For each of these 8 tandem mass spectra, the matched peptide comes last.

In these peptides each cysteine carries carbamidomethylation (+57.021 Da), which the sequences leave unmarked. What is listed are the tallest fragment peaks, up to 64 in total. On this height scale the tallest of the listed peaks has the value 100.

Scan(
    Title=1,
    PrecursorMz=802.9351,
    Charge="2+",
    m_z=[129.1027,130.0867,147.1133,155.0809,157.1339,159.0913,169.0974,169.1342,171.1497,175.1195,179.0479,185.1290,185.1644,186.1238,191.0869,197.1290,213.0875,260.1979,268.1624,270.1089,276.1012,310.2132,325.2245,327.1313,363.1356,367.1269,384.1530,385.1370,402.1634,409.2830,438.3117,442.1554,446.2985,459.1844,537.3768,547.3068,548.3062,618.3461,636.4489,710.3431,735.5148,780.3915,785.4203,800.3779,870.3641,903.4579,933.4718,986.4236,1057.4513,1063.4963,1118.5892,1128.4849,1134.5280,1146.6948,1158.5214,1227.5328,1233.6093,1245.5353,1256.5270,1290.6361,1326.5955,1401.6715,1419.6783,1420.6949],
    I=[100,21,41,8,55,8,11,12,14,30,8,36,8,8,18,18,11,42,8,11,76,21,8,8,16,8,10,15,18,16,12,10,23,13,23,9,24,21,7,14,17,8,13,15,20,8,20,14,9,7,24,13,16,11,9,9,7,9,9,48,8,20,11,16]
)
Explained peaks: y4 at 402.1634; y5 at 459.1844; y10 at 870.3641; b6 at 636.4489; b7 at 735.5148; b12 at 1146.6948; y4-H2O at 384.1530; y4-NH3 at 385.1370; y5-NH3 at 442.1554; b3-NH3 at 310.2132; a2 at 171.1497
Best match: VVKPVLVGPAADGPDNG
Estimated probability: 0.90
Formula: C71H117N19O23
Organism: Streptomyces rimosus
Precursor neutral mass: 1603.856 Da

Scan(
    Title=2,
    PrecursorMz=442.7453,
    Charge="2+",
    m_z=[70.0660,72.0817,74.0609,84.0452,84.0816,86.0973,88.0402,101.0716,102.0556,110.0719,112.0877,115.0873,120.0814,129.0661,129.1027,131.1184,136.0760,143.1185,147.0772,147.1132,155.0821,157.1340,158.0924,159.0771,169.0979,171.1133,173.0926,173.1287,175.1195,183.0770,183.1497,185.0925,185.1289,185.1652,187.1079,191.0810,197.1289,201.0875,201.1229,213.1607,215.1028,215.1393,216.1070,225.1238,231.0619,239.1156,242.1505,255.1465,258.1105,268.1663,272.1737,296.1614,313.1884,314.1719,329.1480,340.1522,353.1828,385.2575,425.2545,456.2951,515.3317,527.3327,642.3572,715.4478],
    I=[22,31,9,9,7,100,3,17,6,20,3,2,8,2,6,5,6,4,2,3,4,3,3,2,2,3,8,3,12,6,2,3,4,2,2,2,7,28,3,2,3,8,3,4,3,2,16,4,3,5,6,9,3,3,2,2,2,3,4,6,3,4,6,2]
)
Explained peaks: y1 at 175.1195; y2 at 272.1737; y3 at 385.2575; y4 at 456.2951; y5 at 527.3327; y6 at 642.3572; y1-NH3 at 158.0924; y2-NH3 at 255.1465; b2-H2O at 225.1238; b3-H2O at 340.1522; a1 at 102.0556; a2 at 215.1393; int. DAA at 258.1105; imm P at 70.0660; imm E-H2O at 84.0452; imm L/I at 86.0973; imm D at 88.0402; imm R-NH3 at 112.0877
Best match: ELDAALPR
Estimated probability: 0.99
Formula: C38H65N11O13
Organism: Streptomyces rimosus
Precursor neutral mass: 883.476 Da

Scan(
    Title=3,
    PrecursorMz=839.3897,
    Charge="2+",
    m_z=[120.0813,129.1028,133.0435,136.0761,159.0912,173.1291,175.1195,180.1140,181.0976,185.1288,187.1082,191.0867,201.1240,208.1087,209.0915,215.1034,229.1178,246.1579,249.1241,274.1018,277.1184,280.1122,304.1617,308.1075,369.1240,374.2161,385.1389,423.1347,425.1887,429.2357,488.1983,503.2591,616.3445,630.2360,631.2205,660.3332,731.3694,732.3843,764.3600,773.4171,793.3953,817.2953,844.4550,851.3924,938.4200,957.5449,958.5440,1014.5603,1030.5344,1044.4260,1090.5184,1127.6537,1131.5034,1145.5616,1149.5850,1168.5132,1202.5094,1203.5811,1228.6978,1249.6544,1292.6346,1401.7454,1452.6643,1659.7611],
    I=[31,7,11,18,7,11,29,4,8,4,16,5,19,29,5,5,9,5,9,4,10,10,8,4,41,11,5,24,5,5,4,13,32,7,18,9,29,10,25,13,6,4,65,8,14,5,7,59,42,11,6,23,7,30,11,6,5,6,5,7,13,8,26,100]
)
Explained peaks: y1 at 175.1195; y2 at 246.1579; y3 at 374.2161; y4 at 503.2591; y5 at 616.3445; y6 at 731.3694; y7 at 844.4550; y8 at 1030.5344; y9 at 1145.5616; y10 at 1292.6346; y11 at 1452.6643; b2-H2O at 208.1087; b2-NH3 at 209.0915; b3-NH3 at 369.1240; b5-H2O at 630.2360; b5-NH3 at 631.2205; b6-NH3 at 817.2953; b8-H2O at 1044.4260; int. LD-CO at 201.1240; int. LD at 229.1178; int. CF-CO at 280.1122; int. CF at 308.1075; int. CFD at 423.1347; imm F at 120.0813; imm C(cam) at 133.0435; imm W at 159.0912
Best match: QPCFDWLDIEQAR
Estimated probability: 0.99
Formula: C74H108N20O23S
Organism: Streptomyces rimosus
Precursor neutral mass: 1676.765 Da

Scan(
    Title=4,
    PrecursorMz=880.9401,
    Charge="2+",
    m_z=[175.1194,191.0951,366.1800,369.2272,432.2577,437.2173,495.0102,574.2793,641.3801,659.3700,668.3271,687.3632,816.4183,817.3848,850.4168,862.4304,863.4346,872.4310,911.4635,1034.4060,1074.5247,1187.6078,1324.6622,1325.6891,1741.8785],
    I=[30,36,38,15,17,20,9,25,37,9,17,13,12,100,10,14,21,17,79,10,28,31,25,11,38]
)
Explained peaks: y1 at 175.1194; y8 at 911.4635; y9 at 1074.5247; y10 at 1187.6078; y11 at 1324.6622; b3 at 366.1800; b4 at 437.2173; b5 at 574.2793; b6 at 687.3632; b7 at 850.4168; prec-NH3²⁺ at 872.4310
Best match: DIHAHIYPPHNPGHR
Estimated probability: 0.90
Formula: C79H113N27O20
Organism: Streptomyces rimosus
Precursor neutral mass: 1759.866 Da

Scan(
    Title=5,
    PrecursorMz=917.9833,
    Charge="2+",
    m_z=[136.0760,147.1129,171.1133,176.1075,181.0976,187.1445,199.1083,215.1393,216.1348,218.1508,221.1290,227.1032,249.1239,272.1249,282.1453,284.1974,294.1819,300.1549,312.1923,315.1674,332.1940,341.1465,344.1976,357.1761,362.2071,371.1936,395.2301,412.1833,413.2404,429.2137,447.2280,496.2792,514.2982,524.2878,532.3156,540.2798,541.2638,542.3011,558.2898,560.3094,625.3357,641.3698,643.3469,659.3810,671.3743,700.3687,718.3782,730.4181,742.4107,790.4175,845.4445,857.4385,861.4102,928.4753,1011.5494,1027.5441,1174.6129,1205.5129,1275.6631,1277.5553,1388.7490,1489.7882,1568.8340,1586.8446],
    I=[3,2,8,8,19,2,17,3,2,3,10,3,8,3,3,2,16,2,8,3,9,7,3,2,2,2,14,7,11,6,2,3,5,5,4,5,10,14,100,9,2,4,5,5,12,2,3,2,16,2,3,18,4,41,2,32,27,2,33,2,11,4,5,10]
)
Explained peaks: y1 at 147.1129; y2 at 218.1508; y3 at 332.1940; y5 at 558.2898; y6 at 671.3743; y7 at 742.4107; y8 at 857.4385; y9 at 928.4753; y10 at 1027.5441; y11 at 1174.6129; y12 at 1275.6631; y13 at 1388.7490; y14 at 1489.7882; y15 at 1586.8446; b2 at 249.1239; b4 at 447.2280; b5 at 560.3094; y3-NH3 at 315.1674; y5-H2O at 540.2798; y5-NH3 at 541.2638; y15-H2O at 1568.8340; b5-H2O at 542.3011; b6-H2O at 643.3469; b7-H2O at 790.4175; a2 at 221.1290; a5 at 532.3156; int. VA at 171.1133; int. TP-H2O at 181.0976; int. TL-CO at 187.1445; int. TP at 199.1083; int. TL at 215.1393; int. PE at 227.1032; int. TPT-H2O at 282.1453; int. PTL-H2O at 294.1819; int. TPT at 300.1549; int. PTL at 312.1923; int. PEN at 341.1465; int. LTF-H2O at 344.1976; int. VADA at 357.1761; int. LTF at 362.2071; int. ADAL at 371.1936; int. PENA at 412.1833; int. TPTL at 413.2404; int. PTLTFV at 659.3810
Best match: FTPTLTFVADALPENAK
Estimated probability: 0.99
Formula: C85H131N19O26
Organism: Streptomyces rimosus
Precursor neutral mass: 1833.952 Da

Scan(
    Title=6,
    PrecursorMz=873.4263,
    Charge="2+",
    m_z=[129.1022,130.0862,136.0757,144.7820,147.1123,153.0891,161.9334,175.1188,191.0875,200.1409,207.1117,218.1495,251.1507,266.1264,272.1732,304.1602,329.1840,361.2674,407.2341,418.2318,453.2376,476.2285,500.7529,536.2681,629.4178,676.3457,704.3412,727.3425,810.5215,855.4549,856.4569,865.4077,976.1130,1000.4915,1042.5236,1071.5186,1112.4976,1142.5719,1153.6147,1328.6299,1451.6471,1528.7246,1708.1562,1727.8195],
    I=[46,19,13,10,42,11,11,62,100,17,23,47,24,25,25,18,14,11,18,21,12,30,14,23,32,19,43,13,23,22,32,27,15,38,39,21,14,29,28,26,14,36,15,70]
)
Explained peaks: y1 at 147.1123; y2 at 218.1495; y4 at 418.2318; y12 at 1042.5236; b4 at 476.2285; b6 at 704.3412; b10 at 1000.4915; b10²⁺ at 500.7529; b11 at 1071.5186; b11²⁺ at 536.2681; b12 at 1142.5719; b14 at 1328.6299; b16 at 1528.7246; y1-H2O at 129.1022; y1-NH3 at 130.0862; y2-H2O at 200.1409; y3-H2O at 329.1840; a6 at 676.3457
Best match: RFGDEVPAGAAAGEAEAK
Estimated probability: 0.90
Formula: C74H116N22O27
Organism: Streptomyces rimosus
Precursor neutral mass: 1744.838 Da

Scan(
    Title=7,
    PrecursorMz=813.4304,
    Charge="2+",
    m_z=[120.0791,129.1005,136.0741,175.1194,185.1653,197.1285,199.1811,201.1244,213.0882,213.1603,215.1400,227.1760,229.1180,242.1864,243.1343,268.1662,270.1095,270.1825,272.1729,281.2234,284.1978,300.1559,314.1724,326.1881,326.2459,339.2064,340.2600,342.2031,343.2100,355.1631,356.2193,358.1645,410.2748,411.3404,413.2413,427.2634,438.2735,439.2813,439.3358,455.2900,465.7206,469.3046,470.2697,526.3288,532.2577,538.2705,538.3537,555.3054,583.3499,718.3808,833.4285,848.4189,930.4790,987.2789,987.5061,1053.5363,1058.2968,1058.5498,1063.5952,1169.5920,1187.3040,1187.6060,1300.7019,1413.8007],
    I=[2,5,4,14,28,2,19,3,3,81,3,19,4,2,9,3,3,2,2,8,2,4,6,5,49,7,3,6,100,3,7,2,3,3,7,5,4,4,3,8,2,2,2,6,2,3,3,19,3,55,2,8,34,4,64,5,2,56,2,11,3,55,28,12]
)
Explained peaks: y1 at 175.1194; y3 at 343.2100; y8²⁺ at 465.7206; b2 at 213.1603; b3 at 326.2459; a2 at 185.1653; int. GPD at 270.1095; int. IEA at 314.1724; int. LLI at 340.2600; int. EAGP at 355.1631; int. LIE at 356.2193; int. LLIE at 469.3046; imm Y at 136.0741
Best match: VLLIEAGPDYPDPAR
Estimated probability: 0.90
Formula: C74H116N18O23
Organism: Streptomyces rimosus
Precursor neutral mass: 1624.846 Da

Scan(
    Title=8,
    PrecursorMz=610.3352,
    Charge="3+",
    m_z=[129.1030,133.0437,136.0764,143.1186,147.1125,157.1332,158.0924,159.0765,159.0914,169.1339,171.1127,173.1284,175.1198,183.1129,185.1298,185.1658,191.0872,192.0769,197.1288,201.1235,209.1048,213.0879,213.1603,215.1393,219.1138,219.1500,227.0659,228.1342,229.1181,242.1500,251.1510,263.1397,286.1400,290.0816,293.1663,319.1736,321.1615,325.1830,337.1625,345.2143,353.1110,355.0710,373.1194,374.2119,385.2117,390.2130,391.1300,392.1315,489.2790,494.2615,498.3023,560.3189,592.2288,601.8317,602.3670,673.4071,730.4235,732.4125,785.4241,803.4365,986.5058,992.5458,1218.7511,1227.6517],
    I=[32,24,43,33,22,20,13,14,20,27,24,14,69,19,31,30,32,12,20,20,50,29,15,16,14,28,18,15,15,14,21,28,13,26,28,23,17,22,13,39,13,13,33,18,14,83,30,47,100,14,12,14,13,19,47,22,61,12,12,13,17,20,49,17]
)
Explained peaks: y1 at 175.1198; y3 at 319.1736; y4 at 390.2130; y5 at 489.2790; y6 at 602.3670; y7 at 673.4071; y8 at 730.4235; b8 at 986.5058; b11 at 1227.6517; y1-NH3 at 158.0924; y6-NH3²⁺ at 293.1663; int. VAG at 228.1342; int. LGA at 242.1500; int. DLG at 286.1400; imm Y at 136.0764
Best match: DKHLYTLDLGALVAGSR
Estimated probability: 0.98
Formula: C81H133N23O25
Organism: Streptomyces rimosus
Precursor neutral mass: 1827.984 Da

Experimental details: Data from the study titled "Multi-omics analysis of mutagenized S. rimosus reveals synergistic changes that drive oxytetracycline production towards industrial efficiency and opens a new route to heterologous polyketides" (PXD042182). The sample analysed here came from Streptomyces rimosus subsp. rimosus. Protease used: trypsin. What were the spectra measured on? Q Exactive HF. Where isotope peaks gave a fragment's charge, it was converted to its singly charged m/z.